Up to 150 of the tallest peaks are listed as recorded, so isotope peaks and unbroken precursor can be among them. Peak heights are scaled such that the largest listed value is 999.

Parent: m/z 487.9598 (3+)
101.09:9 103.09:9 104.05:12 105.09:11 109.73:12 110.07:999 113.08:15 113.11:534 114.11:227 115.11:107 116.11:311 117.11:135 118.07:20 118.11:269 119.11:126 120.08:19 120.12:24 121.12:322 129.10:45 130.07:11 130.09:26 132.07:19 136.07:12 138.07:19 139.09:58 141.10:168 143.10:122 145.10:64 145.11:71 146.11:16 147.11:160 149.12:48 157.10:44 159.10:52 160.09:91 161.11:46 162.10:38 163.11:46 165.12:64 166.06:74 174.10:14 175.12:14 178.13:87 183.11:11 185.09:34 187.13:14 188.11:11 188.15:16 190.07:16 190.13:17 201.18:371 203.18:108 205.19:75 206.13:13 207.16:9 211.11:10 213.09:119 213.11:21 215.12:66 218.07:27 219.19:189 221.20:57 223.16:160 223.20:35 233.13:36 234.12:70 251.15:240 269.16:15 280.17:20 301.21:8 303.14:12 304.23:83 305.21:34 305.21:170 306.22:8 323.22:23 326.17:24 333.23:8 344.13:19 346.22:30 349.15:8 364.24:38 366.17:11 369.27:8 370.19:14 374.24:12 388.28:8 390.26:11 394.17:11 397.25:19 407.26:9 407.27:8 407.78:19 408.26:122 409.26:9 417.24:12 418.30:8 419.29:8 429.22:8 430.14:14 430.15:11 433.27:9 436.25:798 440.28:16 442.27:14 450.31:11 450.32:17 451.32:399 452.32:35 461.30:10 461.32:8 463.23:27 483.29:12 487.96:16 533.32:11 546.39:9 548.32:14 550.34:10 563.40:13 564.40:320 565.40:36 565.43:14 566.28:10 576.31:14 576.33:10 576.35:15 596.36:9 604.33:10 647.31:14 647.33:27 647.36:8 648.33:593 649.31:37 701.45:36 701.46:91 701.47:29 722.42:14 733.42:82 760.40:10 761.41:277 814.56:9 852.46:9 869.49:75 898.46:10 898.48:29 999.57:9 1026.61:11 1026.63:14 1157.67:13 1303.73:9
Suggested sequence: (+304.21)-MPDLHLK(+304.21)
Est. probability: 0.99
Modifications: an iTRAQ 8-plex tag on the N-terminus and an iTRAQ 8-plex tag on K7
Bond coverage: 5 of 6
Source protein: AHNAK nucleoprotein (Ahnak, E9Q616)
Neutral mass: 1460.858 Da
Order not fixed by the main ion series: P2-D3
Labelled peaks:
immonium M: 104.05
immonium H: 110.07
reporter: 113.11
reporter: 114.11
reporter: 115.11
reporter: 116.11
reporter: 117.11
reporter: 118.11
reporter: 119.11
reporter: 120.12
reporter: 121.12
internal PD-28: 185.09
internal PD: 213.09
internal LH-28: 223.16
internal LH: 251.15
intact tag: 305.21
intact tag 13C: 306.22
internal PDL: 326.17
internal LHL: 364.24
y4^2+: 407.78
a1: 408.26
a1 13C: 409.26
b1: 436.25
y1: 451.32
y1 13C: 452.32
internal PDLH: 463.23
prec^3+: 487.96
y2-18: 546.39
y2: 564.40
y2 13C: 565.40
internal PDLHL: 576.31
b3: 648.33
y3: 701.46
a4: 733.42
b4: 761.41
b5: 898.48
y6: 1026.63

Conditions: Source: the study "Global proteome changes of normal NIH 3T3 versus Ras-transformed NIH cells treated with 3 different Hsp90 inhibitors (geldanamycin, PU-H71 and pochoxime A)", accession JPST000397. Material from Mus musculus was analysed. Sample conditions: material: cultured fibroblast cells; time: 24 h treatment; medium: DMEM with 10% fetal bovine serum; mixed in run: normal NIH-3T3 and Ras-transformed NIH-3T3 cells treated with vehicle (DMSO), geldanamycin, PU-H71 or pochoxime A. Proteins were subjected to digestion with trypsin. What were the spectra measured on? TripleTOF 5600.